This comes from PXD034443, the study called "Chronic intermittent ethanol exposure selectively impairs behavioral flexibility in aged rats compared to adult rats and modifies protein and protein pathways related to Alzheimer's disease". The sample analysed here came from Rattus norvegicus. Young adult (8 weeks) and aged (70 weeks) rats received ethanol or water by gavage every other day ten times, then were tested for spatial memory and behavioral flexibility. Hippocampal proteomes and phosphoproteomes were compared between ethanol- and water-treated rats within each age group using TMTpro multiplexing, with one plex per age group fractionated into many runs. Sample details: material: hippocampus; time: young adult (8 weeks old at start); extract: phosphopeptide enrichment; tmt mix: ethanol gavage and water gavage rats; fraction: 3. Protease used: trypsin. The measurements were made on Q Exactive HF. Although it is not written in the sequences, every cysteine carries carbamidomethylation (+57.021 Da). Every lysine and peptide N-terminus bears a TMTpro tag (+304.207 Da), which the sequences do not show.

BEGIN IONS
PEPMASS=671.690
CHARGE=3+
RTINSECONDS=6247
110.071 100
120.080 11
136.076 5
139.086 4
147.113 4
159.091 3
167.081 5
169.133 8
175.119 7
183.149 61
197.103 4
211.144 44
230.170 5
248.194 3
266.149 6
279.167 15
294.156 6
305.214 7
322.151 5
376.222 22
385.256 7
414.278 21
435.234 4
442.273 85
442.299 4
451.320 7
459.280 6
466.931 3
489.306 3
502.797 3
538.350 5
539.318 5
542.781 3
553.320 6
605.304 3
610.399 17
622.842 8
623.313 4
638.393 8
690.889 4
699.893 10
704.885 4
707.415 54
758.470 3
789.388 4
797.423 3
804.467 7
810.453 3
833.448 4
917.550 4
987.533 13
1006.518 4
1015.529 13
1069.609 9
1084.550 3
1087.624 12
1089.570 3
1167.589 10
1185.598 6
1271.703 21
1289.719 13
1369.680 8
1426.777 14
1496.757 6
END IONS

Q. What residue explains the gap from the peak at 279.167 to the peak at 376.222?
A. Observed difference: 97.055. Matching residue: proline (P). Residue mass: 97.053.

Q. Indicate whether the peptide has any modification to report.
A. Yes, it has phosphorylation on S4.

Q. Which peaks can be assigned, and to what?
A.
  279.17 y2 +LF
  376.22 y3 +P
  489.31 y4 +L
  810.45 y7 +PSH
  442.27 b1 +H
  638.39 b3 +PV
  1015.53 b6 +S(ph)PL
  707.42 b4-H3PO4
  804.47 b5-H3PO4
  917.55 b6-H3PO4
  459.28 b6-H3PO4++
  1084.55 b7-H2O
  502.80 b7-H3PO4++
  542.78 b7-H2O++
  1185.60 b8-H2O
  553.32 b8-H3PO4++
  1289.72 b10-H3PO4
  1369.68 b10-H2O
  1426.78 b11-H3PO4
  414.28 a1
  610.40 a3
  987.53 a6
  183.15 int PL-CO
  211.14 int PL
  322.15 int PSH
  435.23 int PSHL
  110.07 immonium H
  120.08 immonium F
  305.21 cleaved tag

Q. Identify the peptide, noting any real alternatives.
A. HPVS(ph)PLSTPSHLPLF (99%)

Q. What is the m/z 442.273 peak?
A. mz=442.273; ion=b1; description=the first residue (H), charge 1+

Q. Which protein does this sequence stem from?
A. Isoform 3 of Glutamate receptor-interacting protein 2 (Grip2, Q9WTW1-3), residues 808 to 822.

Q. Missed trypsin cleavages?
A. No missed sites.

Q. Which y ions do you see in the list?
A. y2, y3, y4 and y7.